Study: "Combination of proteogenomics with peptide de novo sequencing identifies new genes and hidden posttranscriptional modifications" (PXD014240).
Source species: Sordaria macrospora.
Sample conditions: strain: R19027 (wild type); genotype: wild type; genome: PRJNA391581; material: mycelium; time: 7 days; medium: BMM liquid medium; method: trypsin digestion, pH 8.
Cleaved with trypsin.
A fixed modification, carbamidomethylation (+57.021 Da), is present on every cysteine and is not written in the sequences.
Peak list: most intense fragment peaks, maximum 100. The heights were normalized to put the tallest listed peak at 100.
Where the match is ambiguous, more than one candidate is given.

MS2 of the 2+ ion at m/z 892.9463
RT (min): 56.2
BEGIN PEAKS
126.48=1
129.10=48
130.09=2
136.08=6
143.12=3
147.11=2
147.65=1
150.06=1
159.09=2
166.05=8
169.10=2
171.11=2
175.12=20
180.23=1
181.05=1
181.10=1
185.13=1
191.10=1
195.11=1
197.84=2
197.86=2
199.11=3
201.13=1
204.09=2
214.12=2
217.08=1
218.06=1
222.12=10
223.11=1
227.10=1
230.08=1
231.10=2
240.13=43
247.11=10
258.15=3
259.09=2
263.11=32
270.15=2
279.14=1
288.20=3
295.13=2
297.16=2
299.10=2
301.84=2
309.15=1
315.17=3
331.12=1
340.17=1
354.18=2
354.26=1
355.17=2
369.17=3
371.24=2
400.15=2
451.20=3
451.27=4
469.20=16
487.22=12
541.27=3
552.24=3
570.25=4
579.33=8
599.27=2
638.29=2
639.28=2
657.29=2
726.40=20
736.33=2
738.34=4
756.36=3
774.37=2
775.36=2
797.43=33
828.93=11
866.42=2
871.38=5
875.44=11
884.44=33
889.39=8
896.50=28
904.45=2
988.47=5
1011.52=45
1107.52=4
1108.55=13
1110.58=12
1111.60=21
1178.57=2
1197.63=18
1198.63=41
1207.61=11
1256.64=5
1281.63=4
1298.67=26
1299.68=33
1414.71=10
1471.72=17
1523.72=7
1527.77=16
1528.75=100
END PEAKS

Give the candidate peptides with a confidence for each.
EKGGDTSVDVAFQYLR
Confidence in the match: 0.99

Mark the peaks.
y1 +R (175.12); y2 +L (288.20); y3 +Y (451.27); y4 +Q (579.33); y5 +F (726.40); y6 +A (797.43); y7 +V (896.50); y8 +D (1011.52); y9 +V (1110.58); y10 +S (1197.63); y11 +T (1298.67); y14 +GGD (1527.77); b2 +EK (258.15); b3 +G (315.17); b5 +GD (487.22); b8 +TSV (774.37); b9 +D (889.39); b10 +V (988.47); y11-NH3 (1281.63); b2-H2O (240.13); b3-H2O (297.16); b4-H2O (354.18); b5-H2O (469.20); b6-H2O (570.25); b7-H2O (657.29); b8-H2O (756.36); b9-H2O (871.38); parent-NH3(2+) (884.44); int. VA-CO (143.12); int. VA (171.11); int. DT (217.08); int. GGD (230.08); int. GGDT (331.12); imm. Y (136.08); y11 iso1 (1299.68)

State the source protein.
Tryptophan--tRNA ligase, cytoplasmic (SMACR_06611, A0A8S8ZID7), residues 348 to 363.

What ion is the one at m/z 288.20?
Peak m/z 288.20 -> y2: the last 2 residues (LR), charge 1+.